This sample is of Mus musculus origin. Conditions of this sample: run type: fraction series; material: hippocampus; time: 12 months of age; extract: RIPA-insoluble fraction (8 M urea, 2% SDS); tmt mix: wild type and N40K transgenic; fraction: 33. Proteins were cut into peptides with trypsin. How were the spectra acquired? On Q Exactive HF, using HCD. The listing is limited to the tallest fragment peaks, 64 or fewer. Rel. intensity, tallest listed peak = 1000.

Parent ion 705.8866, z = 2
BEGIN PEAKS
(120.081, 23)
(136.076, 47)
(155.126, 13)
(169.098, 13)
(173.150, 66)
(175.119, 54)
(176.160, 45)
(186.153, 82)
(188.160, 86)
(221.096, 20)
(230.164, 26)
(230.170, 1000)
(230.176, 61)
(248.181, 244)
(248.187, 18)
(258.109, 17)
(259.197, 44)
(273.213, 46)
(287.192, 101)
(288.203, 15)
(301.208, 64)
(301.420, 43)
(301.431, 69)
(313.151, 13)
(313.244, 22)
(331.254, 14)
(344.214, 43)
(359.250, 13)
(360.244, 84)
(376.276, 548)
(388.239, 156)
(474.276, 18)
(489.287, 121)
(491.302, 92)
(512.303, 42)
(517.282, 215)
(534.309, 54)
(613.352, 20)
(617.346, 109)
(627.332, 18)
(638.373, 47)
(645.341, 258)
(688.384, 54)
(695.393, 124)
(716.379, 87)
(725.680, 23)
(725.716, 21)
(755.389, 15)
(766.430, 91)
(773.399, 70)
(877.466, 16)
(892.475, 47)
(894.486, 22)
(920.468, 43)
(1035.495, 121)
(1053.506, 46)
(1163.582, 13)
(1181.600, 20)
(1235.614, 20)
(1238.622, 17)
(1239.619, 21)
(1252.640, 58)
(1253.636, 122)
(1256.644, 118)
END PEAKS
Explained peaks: 376.276 -> y1 +K(+229.16), 491.302 -> y2 +D, 638.373 -> y3 +F, 695.393 -> y4 +G, 766.430 -> y5 +A, 894.486 -> y6 +Q, 287.192 -> b1 +(+229.16)-G, 388.239 -> b2 +T, 517.282 -> b3 +E, 645.341 -> b4 +Q, 716.379 -> b5 +A, 773.399 -> b6 +G, 920.468 -> b7 +F, 1035.495 -> b8 +D, 359.250 -> y1-NH3, 474.276 -> y2-NH3, 877.466 -> y6-NH3, 627.332 -> b4-H2O, 755.389 -> b6-H2O, 259.197 -> a1, 360.244 -> a2, 489.287 -> a3, 617.346 -> a4, 688.384 -> a5, 892.475 -> a7, 258.109 -> internal EQ, 120.081 -> F immonium, 230.170 -> whole tag
Candidates: {"(+229.16)-GTEQAGFDK(+229.16)": "99%"}
Formula: C56[13C]8H101N13[15N]2O20
Error: +2.1 ppm
Intensity explained: 68%
Bond coverage: 8 of 8
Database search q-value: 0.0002
Protein's organism: Mus musculus
Measured neutral mass: 1409.759 Da
Order taken from the database: none